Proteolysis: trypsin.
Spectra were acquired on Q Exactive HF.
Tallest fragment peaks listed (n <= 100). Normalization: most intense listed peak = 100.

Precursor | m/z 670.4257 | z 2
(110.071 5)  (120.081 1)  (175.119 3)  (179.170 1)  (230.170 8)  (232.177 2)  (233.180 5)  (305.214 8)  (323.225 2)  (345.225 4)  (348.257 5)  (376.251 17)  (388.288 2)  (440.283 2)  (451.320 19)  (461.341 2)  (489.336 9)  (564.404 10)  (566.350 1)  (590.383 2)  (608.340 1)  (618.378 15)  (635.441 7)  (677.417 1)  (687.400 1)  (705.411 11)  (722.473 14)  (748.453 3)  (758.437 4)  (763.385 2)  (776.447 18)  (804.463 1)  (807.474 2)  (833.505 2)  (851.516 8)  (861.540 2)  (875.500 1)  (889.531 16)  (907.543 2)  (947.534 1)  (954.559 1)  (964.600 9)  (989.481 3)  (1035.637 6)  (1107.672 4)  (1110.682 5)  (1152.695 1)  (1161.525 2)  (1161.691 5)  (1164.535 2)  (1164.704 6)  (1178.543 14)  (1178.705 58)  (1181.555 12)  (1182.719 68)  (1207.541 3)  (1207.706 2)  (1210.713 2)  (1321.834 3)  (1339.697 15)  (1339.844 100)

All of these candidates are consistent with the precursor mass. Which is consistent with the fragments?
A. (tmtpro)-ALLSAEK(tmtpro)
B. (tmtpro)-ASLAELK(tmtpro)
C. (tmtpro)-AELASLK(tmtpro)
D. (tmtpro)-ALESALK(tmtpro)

Choose D, (tmtpro)-ALESALK(tmtpro). b and y ions matched: 6 for A, 6 for B, 8 for C and 12 for D.

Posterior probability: 0.99
Fragment annotation: 451.320 [y1], 564.404 [y2], 635.441 [y3], 722.473 [y4], 851.516 [y5], 964.600 [y6], 376.251 [b1], 489.336 [b2], 618.378 [b3], 705.411 [b4], 776.447 [b5], 889.531 [b6], 833.505 [y5-H2O], 687.400 [b4-H2O], 758.437 [b5-H2O], 348.257 [a1], 461.341 [a2], 590.383 [a3], 677.417 [a4], 748.453 [a5], 861.540 [a6], 1339.844 [prec], 305.214 [cleaved tag]